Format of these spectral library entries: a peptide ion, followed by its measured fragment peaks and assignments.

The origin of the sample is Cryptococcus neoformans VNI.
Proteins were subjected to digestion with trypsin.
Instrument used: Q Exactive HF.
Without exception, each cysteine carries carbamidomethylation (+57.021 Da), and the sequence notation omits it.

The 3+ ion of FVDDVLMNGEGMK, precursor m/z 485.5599
56.050 20
61.011 5
70.066 7
72.081 24 immonium V
84.045 1 immonium E-H2O
84.081 3 immonium K-NH3
86.097 100 immonium L/I
87.056 8 immonium N
88.040 1 immonium D
104.053 68 immonium M
106.049 2
110.072 2
120.081 23 immonium F
129.102 4 y1-H2O
130.087 3 y1-NH3
136.076 1
147.113 8 y1
169.133 2
199.181 4
212.573 3
212.586 9
213.160 2 int. VL
215.103 2 int. VD
217.137 3 int. LM-CO
219.149 12 a2
227.175 4
231.061 2 int. DD
244.093 1 int. GEG
245.131 2 int. LM
246.090 3 int. MN
247.144 11 b2
278.153 2 y2
282.145 5
301.116 2 int. NGE
301.190 2
302.134 2
328.187 2 int. DVL
330.129 16 int. VDD
335.174 10 y3
339.166 5
358.135 1 int. NGEG
362.170 6 b3
401.204 2
429.197 3 int. VDDV
431.192 2
443.213 5 int. DDVL
459.185 2 b4-H2O
464.215 2 y4
477.198 21 b4
487.297 2
521.238 13 y5
530.262 1
548.271 10 a5
558.254 2 b5-H2O
572.271 2
576.266 13 b5
590.281 4
618.254 7 y6-NH3
629.368 2
635.281 29 y6
661.355 2 a6
689.352 4 b6
749.294 3 y7-NH3
766.321 10 y7
Probability correct: 99%

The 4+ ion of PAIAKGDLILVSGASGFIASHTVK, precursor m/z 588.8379
60.045 6 immonium S
70.066 17 immonium P
72.081 42 immonium V
74.061 4 y1^2
84.045 3
84.081 2 immonium K-NH3
86.097 100 immonium L/I
88.040 2 immonium D
101.071 3
102.055 9
120.081 17 immonium F
129.102 5 y1-H2O
130.086 4 y1-NH3
136.076 10
141.102 6 a2
143.118 3
147.113 10 y1
169.097 8 b2
173.128 3 int. TV-CO
185.165 6 int. LV-CO
186.088 8
187.072 2
187.108 3 int. VS
187.144 28
199.180 4 int. LI-CO
201.123 4 int. TV
203.066 3
213.160 7 int. LV
215.139 14
216.098 3 int. SGA
227.175 4 int. LI
229.118 2 int. DL
244.128 2 int. VSG
246.181 3 y2
249.159 3
257.124 7
282.180 3 b3
283.140 3
304.060 3
311.134 3
328.162 2
344.181 4
347.229 3 y3
375.237 2
382.172 2
426.270 9
440.268 4 b9^2
475.249 7
482.811 3
496.811 3 b10^2
507.219 2
558.313 3
560.303 2
571.319 4 y5
631.329 9 y13^2
642.358 9 y6
648.405 2
657.384 2
680.863 5 y14^2
689.388 2
713.405 4
737.406 2 y15^2
755.446 3 y7
766.445 3 b8
Probability correct: 99%

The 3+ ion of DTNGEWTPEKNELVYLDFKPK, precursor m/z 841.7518
69.593 6
70.066 8 immonium P
72.081 39 immonium V
78.153 5
84.081 6 immonium K-NH3
86.097 66 immonium L/I
87.056 22 immonium N
101.071 17
102.056 5 immonium E
120.081 9 immonium F
129.102 28 y1-H2O
130.065 6
136.076 21 immonium Y
144.065 6
147.113 5 y1
159.092 8 immonium W
175.119 15
186.123 12
189.087 9 a2
199.071 6 b2-H2O
207.299 5
212.690 6
212.701 100
214.118 15
217.081 21 b2
226.155 7 y2-H2O
229.118 5 int. LD
229.154 10
243.109 6
244.165 30 y2
249.160 7 int. YL-CO
263.138 5 int. VY
276.170 5 int. FK
277.154 6 int. YL
301.115 8 int. NGE
304.161 6
312.229 6
355.197 5 int. PEK
370.136 6 b4-H2O
372.260 11 y3
388.146 13 b4
392.182 6 int. YLD
413.215 6
418.241 5
455.754 8 y7^2
489.195 6 a5
499.178 6 b5-H2O
500.161 6 b5-NH3
504.279 7 int. LDFK
517.189 11 b5
519.328 18 y4
522.258 5
609.361 5
634.356 15 y5
652.381 6
689.355 12
703.370 9
747.440 8 y6
880.450 7
910.500 6 y7
1257.942 5
1288.252 5
1482.480 6
2128.167 6
Probability correct: 99%